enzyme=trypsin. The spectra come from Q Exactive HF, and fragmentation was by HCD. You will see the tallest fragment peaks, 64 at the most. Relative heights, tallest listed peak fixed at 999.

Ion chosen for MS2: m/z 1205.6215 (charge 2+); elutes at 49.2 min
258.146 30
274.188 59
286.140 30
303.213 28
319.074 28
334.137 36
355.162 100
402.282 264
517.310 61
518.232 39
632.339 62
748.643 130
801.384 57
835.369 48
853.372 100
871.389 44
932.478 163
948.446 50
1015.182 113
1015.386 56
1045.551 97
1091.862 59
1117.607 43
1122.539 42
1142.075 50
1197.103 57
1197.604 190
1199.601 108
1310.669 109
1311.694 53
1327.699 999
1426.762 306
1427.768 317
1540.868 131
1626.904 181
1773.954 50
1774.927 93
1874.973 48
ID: DGISYTFSIVPNALGKDDDVRK, probability 99%
Modifications: none
Elemental formula: C106H168N28O36
Calculated monoisotopic mass: 2409.2176 Da
Cleavages seen: 13 of 21
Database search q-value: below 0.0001
Labelled peaks: y2 +RK 303.213, y3 +V 402.282, y4 +D 517.310, y5 +D 632.339, y8 +GKD 932.478, y9 +L 1045.551, y12 +PNA 1327.699, y13 +V 1426.762, y15 +SI 1626.904, y16 +F 1773.954, y17 +T 1874.973, b3 +DGI 286.140, b8 871.389, y12-NH3 1310.669, b4-H2O 355.162, b5-H2O 518.232, b8-H2O 853.372, a3 258.146, precursor-NH3^2 1197.103, y13 isotope 1427.768